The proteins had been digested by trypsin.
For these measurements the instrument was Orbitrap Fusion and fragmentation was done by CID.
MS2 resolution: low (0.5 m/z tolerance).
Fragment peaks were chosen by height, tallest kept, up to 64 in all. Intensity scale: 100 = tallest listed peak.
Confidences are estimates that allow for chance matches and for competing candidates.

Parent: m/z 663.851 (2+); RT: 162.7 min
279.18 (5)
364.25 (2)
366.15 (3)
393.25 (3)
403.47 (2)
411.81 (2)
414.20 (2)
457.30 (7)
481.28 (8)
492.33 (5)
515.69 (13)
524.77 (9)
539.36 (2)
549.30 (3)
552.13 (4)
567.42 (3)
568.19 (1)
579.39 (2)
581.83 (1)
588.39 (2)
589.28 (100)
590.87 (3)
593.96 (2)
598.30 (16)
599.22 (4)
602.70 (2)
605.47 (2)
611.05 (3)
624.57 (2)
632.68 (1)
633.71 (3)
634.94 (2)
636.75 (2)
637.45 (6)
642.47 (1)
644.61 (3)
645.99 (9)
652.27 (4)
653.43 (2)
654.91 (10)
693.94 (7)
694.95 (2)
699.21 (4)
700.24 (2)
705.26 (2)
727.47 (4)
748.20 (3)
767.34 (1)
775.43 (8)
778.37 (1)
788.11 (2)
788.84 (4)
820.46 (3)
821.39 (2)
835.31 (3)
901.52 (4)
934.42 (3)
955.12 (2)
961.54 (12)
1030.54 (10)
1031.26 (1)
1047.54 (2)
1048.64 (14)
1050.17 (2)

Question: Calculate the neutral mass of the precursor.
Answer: With 1.00728 as the proton mass, (m/z − 1.00728) × 2 = 1325.687 Da.

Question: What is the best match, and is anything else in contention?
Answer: (tmt)-YVGPEWSFL - very strong

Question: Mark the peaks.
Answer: 279.18 (y(2)); 366.15 (y(3)); 835.31 (y(7)); 934.42 (y(8)); 393.25 (b(1)); 492.33 (b(2)); 549.30 (b(3)); 775.43 (b(5)); 961.54 (b(6)); 1048.64 (b(7)); 1030.54 (b(7)-18); 654.91 (prec-18^2)

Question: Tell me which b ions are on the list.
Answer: b1, b2, b3, b5, b6 and b7.